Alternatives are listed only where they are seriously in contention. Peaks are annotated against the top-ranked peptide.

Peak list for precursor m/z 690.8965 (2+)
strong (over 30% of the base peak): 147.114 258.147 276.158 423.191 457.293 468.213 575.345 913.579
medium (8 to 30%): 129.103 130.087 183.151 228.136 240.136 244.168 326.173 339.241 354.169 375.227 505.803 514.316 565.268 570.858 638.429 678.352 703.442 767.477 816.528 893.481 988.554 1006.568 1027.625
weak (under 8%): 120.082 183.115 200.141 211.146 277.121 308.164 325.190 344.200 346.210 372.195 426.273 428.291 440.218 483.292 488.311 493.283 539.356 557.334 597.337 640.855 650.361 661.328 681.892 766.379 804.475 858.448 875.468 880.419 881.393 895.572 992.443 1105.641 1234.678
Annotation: 147.11: y1 | 276.16: y2 | 375.23: y3 | 488.31: y4 | 575.35: y5 | 703.44: y6 | 816.53: y7 | 913.58: y8 | 457.29: y8^2+ | 1027.63: y9 | 514.32: y9^2+ | 570.86: y10^2+ | 354.17: b3 | 468.21: b4 | 565.27: b5 | 678.35: b6 | 893.48: b8 | 1006.57: b9 | 1105.64: b10 | 1234.68: b11 | 129.10: y1-H2O | 130.09: y1-NH3 | 258.15: y2-H2O | 557.33: y5-H2O | 895.57: y8-H2O | 505.80: y9-NH3^2+ | 661.33: b6-NH3 | 875.47: b8-H2O | 988.55: b9-H2O | 326.17: a3 | 440.22: a4 | 650.36: a6 | 681.89: prec-H2O^2+ | 183.15: int. PL-CO | 200.14: int. LN-CO | 211.15: int. PL | 228.14: int. LN | 325.19: int. LNP | 339.24: int. PLK | 426.27: int. PLKS | 428.29: int. KSIV | 539.36: int. PLKSI | 638.43: int. PLKSIV
Sequences that fit: {"(-17.03)-QELNPLKSIVEK": "99%"}
Calculated monoisotopic mass: 1379.7660 Da | Mass error: +9.0 ppm | Bond coverage: 10 of 11 | Protein's organism: Homo sapiens

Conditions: Source species: Homo sapiens. For digestion, trypsin was used. Fragmentation was carried out by HCD.